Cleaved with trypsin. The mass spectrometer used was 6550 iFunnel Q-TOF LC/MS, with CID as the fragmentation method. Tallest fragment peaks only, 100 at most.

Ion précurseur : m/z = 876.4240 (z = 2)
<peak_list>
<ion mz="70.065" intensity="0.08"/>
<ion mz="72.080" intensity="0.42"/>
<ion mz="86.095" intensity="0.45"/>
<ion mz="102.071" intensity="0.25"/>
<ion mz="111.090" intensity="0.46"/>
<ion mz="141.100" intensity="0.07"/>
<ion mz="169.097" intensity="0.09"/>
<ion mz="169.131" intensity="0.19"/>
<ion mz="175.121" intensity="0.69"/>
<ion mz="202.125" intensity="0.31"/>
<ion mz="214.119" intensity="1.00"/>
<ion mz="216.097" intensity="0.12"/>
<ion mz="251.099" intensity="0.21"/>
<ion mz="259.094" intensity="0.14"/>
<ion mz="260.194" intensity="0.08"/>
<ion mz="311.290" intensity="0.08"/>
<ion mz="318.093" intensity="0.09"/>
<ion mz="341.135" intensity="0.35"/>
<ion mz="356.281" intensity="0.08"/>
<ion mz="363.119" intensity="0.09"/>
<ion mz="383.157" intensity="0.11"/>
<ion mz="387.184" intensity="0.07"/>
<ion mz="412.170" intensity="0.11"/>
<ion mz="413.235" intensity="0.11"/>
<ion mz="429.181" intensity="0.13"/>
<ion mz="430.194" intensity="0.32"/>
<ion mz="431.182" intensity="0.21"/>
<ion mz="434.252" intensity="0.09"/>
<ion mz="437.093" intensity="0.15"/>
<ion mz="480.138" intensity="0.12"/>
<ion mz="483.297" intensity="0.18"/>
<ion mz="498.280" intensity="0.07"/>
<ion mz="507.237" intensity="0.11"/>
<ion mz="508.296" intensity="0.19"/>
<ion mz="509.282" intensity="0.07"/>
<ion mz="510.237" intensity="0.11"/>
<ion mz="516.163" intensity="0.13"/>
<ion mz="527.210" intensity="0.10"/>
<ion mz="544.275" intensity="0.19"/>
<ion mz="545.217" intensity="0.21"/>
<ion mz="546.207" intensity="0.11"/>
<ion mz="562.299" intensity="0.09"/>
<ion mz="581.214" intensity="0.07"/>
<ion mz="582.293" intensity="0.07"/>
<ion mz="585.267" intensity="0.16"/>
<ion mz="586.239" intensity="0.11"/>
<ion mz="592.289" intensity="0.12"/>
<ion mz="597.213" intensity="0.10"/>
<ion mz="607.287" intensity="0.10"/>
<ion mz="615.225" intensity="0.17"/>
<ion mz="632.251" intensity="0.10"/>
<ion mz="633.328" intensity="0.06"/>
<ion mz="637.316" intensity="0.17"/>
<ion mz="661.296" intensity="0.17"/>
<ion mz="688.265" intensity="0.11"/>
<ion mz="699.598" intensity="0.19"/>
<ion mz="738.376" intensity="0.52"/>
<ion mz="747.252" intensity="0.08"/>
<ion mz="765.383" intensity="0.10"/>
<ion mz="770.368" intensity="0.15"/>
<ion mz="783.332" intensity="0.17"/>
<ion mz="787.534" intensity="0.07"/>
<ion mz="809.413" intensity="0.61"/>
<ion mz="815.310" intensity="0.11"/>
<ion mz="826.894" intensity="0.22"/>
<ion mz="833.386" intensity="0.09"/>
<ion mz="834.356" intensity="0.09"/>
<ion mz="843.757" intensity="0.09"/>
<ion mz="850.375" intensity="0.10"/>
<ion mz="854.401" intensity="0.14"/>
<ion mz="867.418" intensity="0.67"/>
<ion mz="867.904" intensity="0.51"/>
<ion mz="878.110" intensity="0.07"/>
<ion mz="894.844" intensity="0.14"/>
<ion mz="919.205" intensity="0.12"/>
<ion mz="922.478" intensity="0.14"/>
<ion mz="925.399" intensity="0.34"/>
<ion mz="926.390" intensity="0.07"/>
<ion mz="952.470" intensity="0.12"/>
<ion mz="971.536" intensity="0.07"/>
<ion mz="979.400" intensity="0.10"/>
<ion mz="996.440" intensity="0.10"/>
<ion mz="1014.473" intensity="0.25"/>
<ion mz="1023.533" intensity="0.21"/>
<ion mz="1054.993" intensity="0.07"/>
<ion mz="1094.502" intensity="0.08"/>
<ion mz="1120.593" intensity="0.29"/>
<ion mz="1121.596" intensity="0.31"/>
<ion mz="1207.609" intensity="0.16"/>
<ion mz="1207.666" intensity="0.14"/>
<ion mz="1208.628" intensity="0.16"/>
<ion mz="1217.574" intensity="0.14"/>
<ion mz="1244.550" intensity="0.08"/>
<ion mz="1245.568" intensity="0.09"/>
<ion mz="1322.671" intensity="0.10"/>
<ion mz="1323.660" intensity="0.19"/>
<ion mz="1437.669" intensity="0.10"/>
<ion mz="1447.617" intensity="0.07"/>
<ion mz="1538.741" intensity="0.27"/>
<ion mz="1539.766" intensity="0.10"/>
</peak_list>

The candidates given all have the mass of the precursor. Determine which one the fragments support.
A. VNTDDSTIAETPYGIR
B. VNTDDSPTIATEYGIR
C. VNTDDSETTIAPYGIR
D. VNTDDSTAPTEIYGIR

Candidate B: VNTDDSPTIATEYGIR.

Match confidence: 99%
Interpreted peaks: {"70.07": "Imm-P", "72.08": "Imm-V", "86.10": "Imm-L/I", "175.12": "y1", "214.12": "b2", "216.10": "int. NT", "318.09": "int. DDS", "430.19": "b4", "508.30": "y4", "527.21": "b5-H2O", "545.22": "b5", "615.23": "b6-NH3", "632.25": "b6", "738.38": "y6", "809.41": "y7", "826.89": "y15++", "867.42": "precursor-H2O++", "867.90": "precursor-NH3++", "1014.47": "b10", "1023.53": "y9", "1120.59": "y10", "1121.60": "y10 isotope", "1207.61": "y11", "1244.55": "b12", "1322.67": "y12", "1437.67": "y13", "1447.62": "b14-NH3", "1538.74": "y14"}